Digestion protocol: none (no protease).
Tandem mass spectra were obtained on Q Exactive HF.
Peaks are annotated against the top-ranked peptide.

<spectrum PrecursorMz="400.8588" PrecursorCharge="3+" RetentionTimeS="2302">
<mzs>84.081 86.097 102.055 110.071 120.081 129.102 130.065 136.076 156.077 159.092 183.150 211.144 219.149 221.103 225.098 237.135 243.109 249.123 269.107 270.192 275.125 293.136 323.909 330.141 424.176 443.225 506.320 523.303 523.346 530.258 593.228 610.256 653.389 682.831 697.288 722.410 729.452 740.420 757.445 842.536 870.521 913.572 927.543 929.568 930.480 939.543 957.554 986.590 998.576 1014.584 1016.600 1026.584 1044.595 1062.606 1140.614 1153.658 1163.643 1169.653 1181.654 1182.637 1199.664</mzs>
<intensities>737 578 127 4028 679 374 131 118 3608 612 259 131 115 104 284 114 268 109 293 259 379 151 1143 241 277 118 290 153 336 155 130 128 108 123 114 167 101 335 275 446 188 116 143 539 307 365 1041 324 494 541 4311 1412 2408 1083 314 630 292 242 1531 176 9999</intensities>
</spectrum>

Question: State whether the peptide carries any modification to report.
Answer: No modification to report.

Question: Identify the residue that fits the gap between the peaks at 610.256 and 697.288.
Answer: Observed 87.032, residue mass 87.032, matched to serine (S).

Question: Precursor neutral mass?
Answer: Multiplying (m/z − 1.00728) by 3 gives a neutral mass of 1199.555 Da.

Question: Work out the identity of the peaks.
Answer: 156.077: y1, 293.136: y2, 424.176: y3, 610.256: y4, 697.288: y5, 275.125: y2-H2O, 211.144: b2-NH3, 84.081: K-NH3 immonium, 102.055: E immonium, 110.071: H immonium, 120.081: F immonium, 159.092: W immonium

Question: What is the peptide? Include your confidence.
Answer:
#1 KVFESWMHH | near certain

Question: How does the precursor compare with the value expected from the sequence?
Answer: With a calculated m/z of 400.8588, the error comes to 0.0 ppm.

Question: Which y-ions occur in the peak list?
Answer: y1, y2, y3, y4 and y5.